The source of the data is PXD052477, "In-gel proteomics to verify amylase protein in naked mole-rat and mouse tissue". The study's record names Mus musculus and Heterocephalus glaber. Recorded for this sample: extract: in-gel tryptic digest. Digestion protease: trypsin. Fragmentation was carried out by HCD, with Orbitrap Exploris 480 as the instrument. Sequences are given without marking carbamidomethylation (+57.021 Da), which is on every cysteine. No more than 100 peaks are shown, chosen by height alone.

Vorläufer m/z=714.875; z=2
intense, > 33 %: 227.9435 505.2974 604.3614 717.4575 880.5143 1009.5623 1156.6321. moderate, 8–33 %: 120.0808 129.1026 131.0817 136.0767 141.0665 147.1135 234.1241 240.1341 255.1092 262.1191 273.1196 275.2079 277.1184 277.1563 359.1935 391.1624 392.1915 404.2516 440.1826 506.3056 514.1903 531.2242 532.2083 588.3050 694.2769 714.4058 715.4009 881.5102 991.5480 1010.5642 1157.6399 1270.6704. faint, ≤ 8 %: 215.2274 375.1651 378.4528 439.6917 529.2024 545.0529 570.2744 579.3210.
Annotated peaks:
147.1135 → y1 +K
275.2079 → y2 +K
404.2516 → y3 +E
505.2974 → y4 +T
604.3614 → y5 +V
717.4575 → y6 +I
880.5143 → y7 +Y
1009.5623 → y8 +E
1156.6321 → y9 +F
1270.6704 → y10 +N
273.1196 → b3 +GTN
129.1026 → y1-H2O
991.5480 → y8-H2O
141.0665 → b2-H2O
255.1092 → b3-H2O
531.2242 → b5-H2O
532.2083 → b5-NH3
694.2769 → b6-H2O
131.0817 → a2
234.1241 → internal NF-CO
262.1191 → internal NF
277.1184 → internal FE
277.1563 → internal YI
359.1935 → internal TEK
391.1624 → internal NFE
440.1826 → internal FEY
120.0808 → imm. F
136.0767 → imm. Y
506.3056 → y4 iso1
881.5102 → y7 iso1
1010.5642 → y8 iso1
1157.6399 → y9 iso1
Assignment: GTNFEYIVTEKK
Chance of being right: 0.99
Other contenders: none close
Mods: none
Elemental formula: C65H101N15O21
Explained intensity: 75%
Cleavage: one end was not made by the enzyme
Residues the ladder does not order: G1-T2